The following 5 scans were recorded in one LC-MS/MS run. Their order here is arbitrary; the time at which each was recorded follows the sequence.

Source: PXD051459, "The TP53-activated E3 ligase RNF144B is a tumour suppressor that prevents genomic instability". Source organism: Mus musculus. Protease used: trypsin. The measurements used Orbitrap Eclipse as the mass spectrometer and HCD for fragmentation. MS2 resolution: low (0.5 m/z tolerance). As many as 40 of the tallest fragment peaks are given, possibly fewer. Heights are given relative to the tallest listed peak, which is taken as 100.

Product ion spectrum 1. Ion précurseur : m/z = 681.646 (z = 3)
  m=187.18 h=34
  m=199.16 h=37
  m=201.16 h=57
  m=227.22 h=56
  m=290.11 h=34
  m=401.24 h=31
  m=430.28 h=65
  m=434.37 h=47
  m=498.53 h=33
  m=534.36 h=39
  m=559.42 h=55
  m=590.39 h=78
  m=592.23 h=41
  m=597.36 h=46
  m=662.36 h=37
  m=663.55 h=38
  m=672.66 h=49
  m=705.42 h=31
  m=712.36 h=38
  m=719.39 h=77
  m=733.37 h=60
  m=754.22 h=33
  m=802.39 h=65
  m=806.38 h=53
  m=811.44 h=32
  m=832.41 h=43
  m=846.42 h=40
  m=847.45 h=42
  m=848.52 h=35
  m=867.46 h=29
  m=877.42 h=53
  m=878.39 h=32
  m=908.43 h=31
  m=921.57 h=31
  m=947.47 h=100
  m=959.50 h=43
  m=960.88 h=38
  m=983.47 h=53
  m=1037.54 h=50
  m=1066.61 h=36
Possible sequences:
  GPEVDVDVGDIDIEC(+57.02)PEGK: high, 99%
Marked peaks: y4 at 430.28 | y5 at 590.39 | b6 at 597.36 | b7 at 712.36 | y6 at 719.39 | b8 at 811.44 | y7 at 832.41 | y8 at 947.47 | b10 at 983.47
Elution time: 78.8 minutes

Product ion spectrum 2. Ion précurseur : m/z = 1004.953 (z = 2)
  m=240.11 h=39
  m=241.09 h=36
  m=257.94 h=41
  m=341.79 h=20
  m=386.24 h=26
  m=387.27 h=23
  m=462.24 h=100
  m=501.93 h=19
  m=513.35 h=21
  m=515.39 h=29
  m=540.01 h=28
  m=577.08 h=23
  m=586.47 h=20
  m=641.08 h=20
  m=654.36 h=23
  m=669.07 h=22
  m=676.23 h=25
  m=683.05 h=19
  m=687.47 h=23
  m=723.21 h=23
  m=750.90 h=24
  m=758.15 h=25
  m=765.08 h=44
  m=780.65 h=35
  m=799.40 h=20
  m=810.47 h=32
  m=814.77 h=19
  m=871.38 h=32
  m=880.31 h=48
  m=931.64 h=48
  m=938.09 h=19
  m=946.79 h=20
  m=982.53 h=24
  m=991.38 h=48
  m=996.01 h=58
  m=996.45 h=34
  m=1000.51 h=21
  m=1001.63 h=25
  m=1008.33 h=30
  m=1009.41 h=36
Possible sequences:
  KQEEATALEEDSTDWEK: high, 99%
Marked peaks: b2-NH3 at 240.11 | b3 at 386.24 | y3 at 462.24 | b4 at 515.39 | y4 at 577.08 | b5 at 586.47 | b6 at 687.47 | b7 at 758.15 | y6 at 765.08 | b8 at 871.38 | y7 at 880.31 | b9-H2O at 982.53 | parent-H2O 2+ at 996.01 | b9 at 1000.51 | y8 at 1009.41
Elution time: 44.8 minutes

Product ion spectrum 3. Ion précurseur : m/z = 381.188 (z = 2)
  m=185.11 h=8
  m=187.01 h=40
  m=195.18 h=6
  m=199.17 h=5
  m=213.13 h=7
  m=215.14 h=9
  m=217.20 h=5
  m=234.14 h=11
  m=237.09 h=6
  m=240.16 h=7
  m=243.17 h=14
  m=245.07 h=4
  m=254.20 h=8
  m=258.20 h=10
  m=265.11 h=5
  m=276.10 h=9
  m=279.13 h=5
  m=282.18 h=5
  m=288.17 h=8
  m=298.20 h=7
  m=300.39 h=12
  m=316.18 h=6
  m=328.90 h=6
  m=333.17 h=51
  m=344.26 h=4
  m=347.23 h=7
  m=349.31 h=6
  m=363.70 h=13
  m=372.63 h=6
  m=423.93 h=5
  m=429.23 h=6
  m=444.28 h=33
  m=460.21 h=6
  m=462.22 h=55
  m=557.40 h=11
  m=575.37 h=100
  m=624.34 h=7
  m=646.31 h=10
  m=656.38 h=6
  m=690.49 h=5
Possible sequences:
  DALEGEK: fairly high, 95%
Marked peaks: b2 at 187.01 | y2-H2O at 258.20 | y2 at 276.10 | b3-H2O at 282.18 | y5 2+ at 288.17 | y3-NH3 at 316.18 | y3 at 333.17 | b4 at 429.23 | y4 at 462.22 | y5 at 575.37 | y6 at 646.31
Elution time: 12.8 minutes

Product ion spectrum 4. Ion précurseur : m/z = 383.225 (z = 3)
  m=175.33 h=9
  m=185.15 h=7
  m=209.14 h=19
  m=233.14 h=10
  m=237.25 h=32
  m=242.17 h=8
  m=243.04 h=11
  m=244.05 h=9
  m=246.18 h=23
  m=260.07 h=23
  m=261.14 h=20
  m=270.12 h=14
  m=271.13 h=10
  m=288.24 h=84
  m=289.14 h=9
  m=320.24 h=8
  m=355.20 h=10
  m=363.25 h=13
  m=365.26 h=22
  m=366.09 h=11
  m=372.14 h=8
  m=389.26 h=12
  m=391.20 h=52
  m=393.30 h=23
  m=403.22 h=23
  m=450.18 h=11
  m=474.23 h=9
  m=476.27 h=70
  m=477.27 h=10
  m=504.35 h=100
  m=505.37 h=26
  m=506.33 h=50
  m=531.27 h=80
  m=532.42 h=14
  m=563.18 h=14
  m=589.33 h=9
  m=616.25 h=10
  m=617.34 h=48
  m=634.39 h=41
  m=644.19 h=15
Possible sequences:
  RYAIIGADLR: high, 99%
Marked peaks: y2 at 288.24 | b2 at 320.24 | a3 at 363.25 | b3 at 391.20 | y3 at 403.22 | y4 at 474.23 | b4 at 504.35 | b4 isotope at 505.37 | y5 at 531.27 | y5 isotope at 532.42 | b5 at 617.34
Elution time: 42.2 minutes

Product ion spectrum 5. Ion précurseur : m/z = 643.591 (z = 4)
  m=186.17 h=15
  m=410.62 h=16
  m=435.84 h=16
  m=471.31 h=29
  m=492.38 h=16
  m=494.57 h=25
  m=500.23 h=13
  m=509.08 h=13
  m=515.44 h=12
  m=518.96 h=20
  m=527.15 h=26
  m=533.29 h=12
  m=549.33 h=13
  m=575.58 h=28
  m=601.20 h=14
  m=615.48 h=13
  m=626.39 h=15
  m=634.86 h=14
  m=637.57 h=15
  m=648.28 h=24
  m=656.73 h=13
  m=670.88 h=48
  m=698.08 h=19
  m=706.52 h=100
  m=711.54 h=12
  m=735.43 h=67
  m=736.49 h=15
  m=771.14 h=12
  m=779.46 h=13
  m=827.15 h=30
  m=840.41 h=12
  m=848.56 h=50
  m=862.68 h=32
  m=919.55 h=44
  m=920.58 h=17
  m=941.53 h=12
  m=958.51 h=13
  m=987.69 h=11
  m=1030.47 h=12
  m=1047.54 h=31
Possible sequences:
  RKVEEEVINDQALQALSDSLGTR: high, 99%
Marked peaks: b7 2+ at 435.84 | b8 2+ at 492.38 | y5 at 533.29 | b9 2+ at 549.33 | b15 3+ at 575.58 | y6 at 648.28 | b11 2+ at 670.88 | b12 2+ at 706.52 | y7 at 735.43 | y7 isotope at 736.49 | b14 2+ at 827.15 | y8 at 848.56 | b15 2+ at 862.68 | y9 at 919.55 | y9 isotope at 920.58 | y19 2+ or y10-NH3 at 1030.47 | y10 at 1047.54
Elution time: 74.0 minutes